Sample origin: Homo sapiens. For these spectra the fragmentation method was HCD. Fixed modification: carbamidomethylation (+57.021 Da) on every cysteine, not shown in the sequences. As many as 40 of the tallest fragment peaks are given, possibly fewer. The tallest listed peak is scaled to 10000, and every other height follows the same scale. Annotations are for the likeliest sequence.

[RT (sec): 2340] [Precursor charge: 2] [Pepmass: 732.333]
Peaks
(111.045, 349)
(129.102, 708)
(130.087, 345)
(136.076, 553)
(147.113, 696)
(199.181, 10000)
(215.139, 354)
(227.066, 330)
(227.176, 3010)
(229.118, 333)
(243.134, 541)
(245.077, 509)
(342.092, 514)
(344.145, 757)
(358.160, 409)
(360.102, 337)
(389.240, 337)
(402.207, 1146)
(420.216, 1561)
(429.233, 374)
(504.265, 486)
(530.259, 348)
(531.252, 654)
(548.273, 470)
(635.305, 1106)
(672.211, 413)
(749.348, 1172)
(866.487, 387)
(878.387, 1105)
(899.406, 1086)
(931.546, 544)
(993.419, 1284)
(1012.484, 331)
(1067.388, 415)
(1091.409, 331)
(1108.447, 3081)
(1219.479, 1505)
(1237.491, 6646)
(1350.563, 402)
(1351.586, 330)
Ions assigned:
420.216,y3 +CKI
548.273,y4 +Q
635.305,y5 +S
749.348,y6 +N
878.387,y7 +E
993.419,y8 +D
1108.447,y9 +D
1237.491,y10 +E
1350.563,y11 +I
227.176,b2 +LI
531.252,y4-NH3
1091.409,y9-NH3
1219.479,y10-H2O
199.181,a2
342.092,int(EDD-H2O)
358.160,int(IED)
360.102,int(EDD)
Call: LIEDDENSQCKI [fairly high]
Chemical formula: C59H98N16O25S
Theoretical neutral mass: 1462.6610 Da
Intensity explained: 74%
Neutral mass: 1462.651 Da